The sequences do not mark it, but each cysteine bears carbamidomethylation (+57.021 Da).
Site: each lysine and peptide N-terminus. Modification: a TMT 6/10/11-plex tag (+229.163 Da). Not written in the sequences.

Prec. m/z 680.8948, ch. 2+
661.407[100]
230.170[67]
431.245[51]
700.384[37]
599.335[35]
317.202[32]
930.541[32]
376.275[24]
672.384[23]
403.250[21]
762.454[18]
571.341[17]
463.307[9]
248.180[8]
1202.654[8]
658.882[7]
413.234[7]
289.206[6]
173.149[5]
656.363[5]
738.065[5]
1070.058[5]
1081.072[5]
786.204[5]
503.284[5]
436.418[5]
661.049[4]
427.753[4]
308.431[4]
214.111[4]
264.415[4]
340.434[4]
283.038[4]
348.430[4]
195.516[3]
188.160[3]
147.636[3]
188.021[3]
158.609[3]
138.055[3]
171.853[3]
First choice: SNPATPTSK [99%]
Modifications: only the fixed ones; Calculated mass: 1359.7764 Da; Mass error: -1.0 ppm; Explained intensity: 81%; Bond coverage: 6 of 8; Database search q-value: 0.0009; Precursor neutral mass: 1359.775 Da
Peak labels:
230.170	intact tag
289.206	a1
317.202	b1
376.275	y1
403.250	a2
413.234	b2-H2O
431.245	b2
463.307	y2
571.341	a4
599.335	b4
661.407	y4
672.384	precursor-NH3^2
700.384	b5
762.454	y5
930.541	y7

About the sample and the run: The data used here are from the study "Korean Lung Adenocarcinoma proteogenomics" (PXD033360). Sample species: Homo sapiens. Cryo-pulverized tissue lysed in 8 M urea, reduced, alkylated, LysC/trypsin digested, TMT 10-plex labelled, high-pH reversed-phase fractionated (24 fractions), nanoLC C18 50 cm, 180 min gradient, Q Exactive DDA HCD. Digestion protease: trypsin. Fragment spectra were generated by HCD and measured on Q Exactive.